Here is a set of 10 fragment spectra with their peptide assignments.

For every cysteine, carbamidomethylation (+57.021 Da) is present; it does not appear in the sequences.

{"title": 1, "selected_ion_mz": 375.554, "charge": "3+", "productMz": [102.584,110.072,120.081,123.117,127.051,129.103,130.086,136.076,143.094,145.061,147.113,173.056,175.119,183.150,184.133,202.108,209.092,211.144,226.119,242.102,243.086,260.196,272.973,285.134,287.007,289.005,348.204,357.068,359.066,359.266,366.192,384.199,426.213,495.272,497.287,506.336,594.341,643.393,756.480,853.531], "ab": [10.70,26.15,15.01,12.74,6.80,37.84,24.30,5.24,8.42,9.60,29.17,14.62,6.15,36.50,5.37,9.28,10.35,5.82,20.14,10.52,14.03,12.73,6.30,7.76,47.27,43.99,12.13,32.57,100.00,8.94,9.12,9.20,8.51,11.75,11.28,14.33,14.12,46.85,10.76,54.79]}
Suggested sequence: DGVPLHFVLK
Estimated probability: 0.99
Mods: none
Species: Trypanosoma brucei
Fragment ions:
ion	m/z
immonium H	110.072
immonium F	120.081
y1-H2O	129.103
y1-NH3	130.086
a2	145.061
y1	147.113
b2	173.056
y2	260.196
PLH internal	348.204
y3	359.266
PLHF internal	495.272
LHFV internal	497.287
y4	506.336
PLHFV internal	594.341
y5	643.393
y6	756.480
y7	853.531

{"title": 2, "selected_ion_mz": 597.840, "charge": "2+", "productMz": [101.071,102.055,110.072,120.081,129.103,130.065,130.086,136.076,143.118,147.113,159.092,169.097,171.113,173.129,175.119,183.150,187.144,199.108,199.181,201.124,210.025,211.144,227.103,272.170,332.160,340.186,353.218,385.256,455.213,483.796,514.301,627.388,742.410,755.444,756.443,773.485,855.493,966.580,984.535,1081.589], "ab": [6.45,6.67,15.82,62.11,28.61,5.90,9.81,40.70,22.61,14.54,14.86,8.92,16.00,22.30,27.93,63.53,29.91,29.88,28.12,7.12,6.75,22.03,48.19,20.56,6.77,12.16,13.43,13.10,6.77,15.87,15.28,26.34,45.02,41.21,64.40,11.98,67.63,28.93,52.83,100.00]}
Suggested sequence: IPELDLEIPR
Estimated probability: 0.99
Mods: none
Species: Trypanosoma brucei
Fragment ions:
ion	m/z
immonium E	102.055
y1	175.119
a2	183.150
PE-CO internal	199.108
b2	211.144
PE internal	227.103
y2	272.170
b3	340.186
y3	385.256
PELD internal	455.213
y4	514.301
y5	627.388
y6	742.410
y7	855.493
y8	984.535
y9	1081.589

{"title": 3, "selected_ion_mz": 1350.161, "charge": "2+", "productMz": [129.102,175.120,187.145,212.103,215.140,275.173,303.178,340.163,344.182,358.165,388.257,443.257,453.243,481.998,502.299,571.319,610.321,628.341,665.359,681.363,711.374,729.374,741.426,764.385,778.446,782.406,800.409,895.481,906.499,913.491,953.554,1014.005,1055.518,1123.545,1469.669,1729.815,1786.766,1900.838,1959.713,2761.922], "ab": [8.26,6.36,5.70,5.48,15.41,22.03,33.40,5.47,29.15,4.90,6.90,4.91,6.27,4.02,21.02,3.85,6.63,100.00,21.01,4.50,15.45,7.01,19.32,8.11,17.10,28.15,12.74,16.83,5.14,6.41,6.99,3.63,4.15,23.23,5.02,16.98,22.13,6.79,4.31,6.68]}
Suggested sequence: TLEVGAGTAIGPYCSVGCGALYNLGAK
Estimated probability: 0.99
Mods: only the fixed ones
Species: Trypanosoma brucei
Fragment ions:
ion	m/z
y1-H2O	129.102
a2	187.145
b2	215.140
y3	275.173
b3	344.182
y4	388.257
b4	443.257
y5	502.299
b6	571.319
b7-H2O	610.321
b7	628.341
y6	665.359
b8-H2O	711.374
b8	729.374
y7	778.446
b9-H2O	782.406
b9	800.409
b10-H2O	895.481
y9	906.499
b10	913.491
y11	1123.545
y14	1469.669
y16	1729.815

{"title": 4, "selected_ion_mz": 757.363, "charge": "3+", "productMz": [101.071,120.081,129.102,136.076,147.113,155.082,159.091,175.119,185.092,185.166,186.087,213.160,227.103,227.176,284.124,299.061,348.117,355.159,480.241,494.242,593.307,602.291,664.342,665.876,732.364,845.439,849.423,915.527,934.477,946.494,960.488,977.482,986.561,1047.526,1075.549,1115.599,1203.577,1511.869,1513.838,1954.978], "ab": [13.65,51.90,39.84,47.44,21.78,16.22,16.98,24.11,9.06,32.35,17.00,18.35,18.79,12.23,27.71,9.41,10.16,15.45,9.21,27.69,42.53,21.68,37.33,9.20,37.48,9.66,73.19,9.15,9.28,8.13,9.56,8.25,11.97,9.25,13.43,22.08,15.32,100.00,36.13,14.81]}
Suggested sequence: IVESFQFTDPEQGQAVTMSR
Estimated probability: 0.90
Mods: none
Species: Trypanosoma brucei
Fragment ions:
ion	m/z
immonium Q	101.071
immonium F	120.081
y1	175.119
a2	185.166
b2	213.160
PEQ internal	355.159
y9-H2O++	480.241
y4	494.242
y5	593.307
y11++	602.291
y6	664.342
y8	849.423
y9	977.482
y11	1203.577

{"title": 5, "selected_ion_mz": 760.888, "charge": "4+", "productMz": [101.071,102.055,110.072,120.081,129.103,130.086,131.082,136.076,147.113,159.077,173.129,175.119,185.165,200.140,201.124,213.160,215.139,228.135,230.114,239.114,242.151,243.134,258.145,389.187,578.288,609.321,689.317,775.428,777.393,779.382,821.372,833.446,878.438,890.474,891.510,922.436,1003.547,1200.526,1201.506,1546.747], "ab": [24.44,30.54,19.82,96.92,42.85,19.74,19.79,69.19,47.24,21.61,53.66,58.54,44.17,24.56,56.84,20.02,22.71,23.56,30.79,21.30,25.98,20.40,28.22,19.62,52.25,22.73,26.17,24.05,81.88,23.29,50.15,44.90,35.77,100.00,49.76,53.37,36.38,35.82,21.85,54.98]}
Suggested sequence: HTPELAQLIVNAGGVGALVDYTNESTGSAR
Estimated probability: 0.90
Mods: none
Species: Trypanosoma brucei
Fragment ions:
ion	m/z
immonium Q	101.071
immonium E	102.055
immonium H	110.072
immonium Y	136.076
y1	175.119
VGA internal	228.135
b2	239.114
GAL internal	242.151
b5	578.288
y7-H2O	689.317
b7	777.393
y8	821.372
b8	890.474
y9	922.436
b9	1003.547
y11	1200.526

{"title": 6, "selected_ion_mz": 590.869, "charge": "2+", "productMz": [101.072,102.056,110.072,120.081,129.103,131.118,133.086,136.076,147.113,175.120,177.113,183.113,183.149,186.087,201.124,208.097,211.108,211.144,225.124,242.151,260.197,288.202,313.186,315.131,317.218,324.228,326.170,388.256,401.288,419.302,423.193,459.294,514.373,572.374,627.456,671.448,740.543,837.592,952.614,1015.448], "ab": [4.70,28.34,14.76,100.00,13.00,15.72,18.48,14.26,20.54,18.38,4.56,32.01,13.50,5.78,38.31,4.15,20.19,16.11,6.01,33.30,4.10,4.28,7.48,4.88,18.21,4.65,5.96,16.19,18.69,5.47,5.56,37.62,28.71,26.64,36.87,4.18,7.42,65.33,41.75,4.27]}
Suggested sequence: EVDPLLLLLR
Estimated probability: 0.99
Mods: none
Species: Trypanosoma brucei
Fragment ions:
ion	m/z
a1	102.056
y1	175.120
PL-CO internal	183.149
a2	201.124
b2-H2O	211.108
PL internal	211.144
y2	288.202
PLL internal	324.228
DPL internal	326.170
y3	401.288
y7++	419.302
b4-H2O	423.193
y4	514.373
y5	627.456
y6	740.543
y7	837.592
y8	952.614

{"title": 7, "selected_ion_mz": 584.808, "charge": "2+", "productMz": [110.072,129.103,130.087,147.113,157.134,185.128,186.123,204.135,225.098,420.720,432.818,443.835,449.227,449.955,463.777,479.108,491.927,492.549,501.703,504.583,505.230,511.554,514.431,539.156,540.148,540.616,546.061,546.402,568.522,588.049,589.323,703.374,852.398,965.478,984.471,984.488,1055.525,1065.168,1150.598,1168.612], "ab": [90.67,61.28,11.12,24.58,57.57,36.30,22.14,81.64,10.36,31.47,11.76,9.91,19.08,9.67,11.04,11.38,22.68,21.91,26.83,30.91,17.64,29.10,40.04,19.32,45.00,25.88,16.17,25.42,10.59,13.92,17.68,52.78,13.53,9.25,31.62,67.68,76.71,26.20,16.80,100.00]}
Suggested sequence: LASGHNTNGLGK
Estimated probability: 0.99
Mods: none
Species: Trypanosoma brucei
Fragment ions:
ion	m/z
immonium H	110.072
y1-H2O	129.103
y1-NH3	130.087
y1	147.113
a2	157.134
b2	185.128
y2-H2O	186.123
y2	204.135
y8++	420.720
y9++	449.227
y6	589.323
y7	703.374
b9	852.398
b10	965.478
y10	984.488
y11	1055.525
parent	1168.612

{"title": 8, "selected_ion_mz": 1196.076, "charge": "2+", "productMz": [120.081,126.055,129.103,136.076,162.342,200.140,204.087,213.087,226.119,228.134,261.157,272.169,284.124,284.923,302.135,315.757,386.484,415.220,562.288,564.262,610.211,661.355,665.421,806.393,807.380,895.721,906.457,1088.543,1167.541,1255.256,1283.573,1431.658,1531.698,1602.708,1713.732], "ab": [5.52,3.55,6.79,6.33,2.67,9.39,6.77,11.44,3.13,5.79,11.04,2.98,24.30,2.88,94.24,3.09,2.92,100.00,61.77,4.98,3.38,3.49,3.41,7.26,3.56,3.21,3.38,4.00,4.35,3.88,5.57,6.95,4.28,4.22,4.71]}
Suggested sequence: [Acetyl]-STALFVQATFFNTDNKSTDNK
Estimated probability: 0.99
Mods: acetylation on the N-terminus
Species: Trypanosoma brucei
Fragment ions:
ion	m/z
immonium F	120.081
y1-H2O	129.103
VQ-CO internal	200.140
b2-H2O	213.087
VQ internal	228.134
y2	261.157
b3-H2O	284.124
b3	302.135
b4	415.220
b5	562.288
y5	564.262
b6	661.355
y7	806.393
y11	1283.573
y13	1531.698
y14	1602.708

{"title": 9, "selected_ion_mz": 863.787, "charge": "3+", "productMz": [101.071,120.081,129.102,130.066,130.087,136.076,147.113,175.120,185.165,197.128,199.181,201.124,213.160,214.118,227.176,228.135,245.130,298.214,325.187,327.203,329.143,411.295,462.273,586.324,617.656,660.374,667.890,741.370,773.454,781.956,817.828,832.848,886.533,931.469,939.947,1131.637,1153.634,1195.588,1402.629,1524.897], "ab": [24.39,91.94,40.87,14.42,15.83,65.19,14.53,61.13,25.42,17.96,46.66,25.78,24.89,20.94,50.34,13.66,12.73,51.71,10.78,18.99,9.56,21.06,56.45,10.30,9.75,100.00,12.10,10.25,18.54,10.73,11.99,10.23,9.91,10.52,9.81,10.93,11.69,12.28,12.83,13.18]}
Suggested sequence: VNLM[Oxidation]NIWHAVYTSGTLLPTPFAK
Estimated probability: 0.90
Mods: oxidation on M4
Species: Trypanosoma brucei
Fragment ions:
ion	m/z
immonium F	120.081
y1-H2O	129.102
y1-NH3	130.087
immonium Y	136.076
y1	147.113
LL-CO internal	199.181
y2-NH3	201.124
b2	214.118
LL internal	227.176
NL internal	228.135
PF internal	245.130
b3	327.203
y4	462.273
y6	660.374
y7	773.454
y8	886.533
y11	1131.637

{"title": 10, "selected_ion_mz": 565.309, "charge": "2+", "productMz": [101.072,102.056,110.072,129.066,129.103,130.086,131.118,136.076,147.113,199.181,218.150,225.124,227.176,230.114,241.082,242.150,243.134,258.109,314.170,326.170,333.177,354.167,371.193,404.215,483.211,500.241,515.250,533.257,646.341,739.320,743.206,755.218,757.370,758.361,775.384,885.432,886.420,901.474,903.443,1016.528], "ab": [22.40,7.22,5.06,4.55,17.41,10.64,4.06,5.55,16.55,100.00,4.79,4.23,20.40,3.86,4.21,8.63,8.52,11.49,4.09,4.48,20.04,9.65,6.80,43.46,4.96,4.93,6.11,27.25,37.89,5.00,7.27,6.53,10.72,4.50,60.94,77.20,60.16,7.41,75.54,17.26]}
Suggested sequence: LLQELEAGEK
Estimated probability: 0.99
Mods: none
Species: Trypanosoma brucei
Fragment ions:
ion	m/z
immonium Q	101.072
immonium E	102.056
AG internal	129.066
y1-H2O	129.103
y1-NH3	130.086
y1	147.113
a2	199.181
EL-H2O internal	225.124
b2	227.176
QE-CO internal	230.114
LQ internal	242.150
EL internal	243.134
QE internal	258.109
LEA internal	314.170
y3	333.177
LQE internal	371.193
y4	404.215
y5-H2O	515.250
y5	533.257
y6	646.341
y7-H2O	757.370
y7-NH3	758.361
y7	775.384
y8-H2O	885.432
y8-NH3	886.420
y8	903.443
y9	1016.528

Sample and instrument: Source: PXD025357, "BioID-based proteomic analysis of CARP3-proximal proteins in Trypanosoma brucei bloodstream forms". The sample material stems from Trypanosoma brucei. Peptides were generated by digestion with trypsin. The instrument in this experiment was Q Exactive. Peaks come from MaxQuant's processed lists, in which most multiply charged fragments are given as 1+.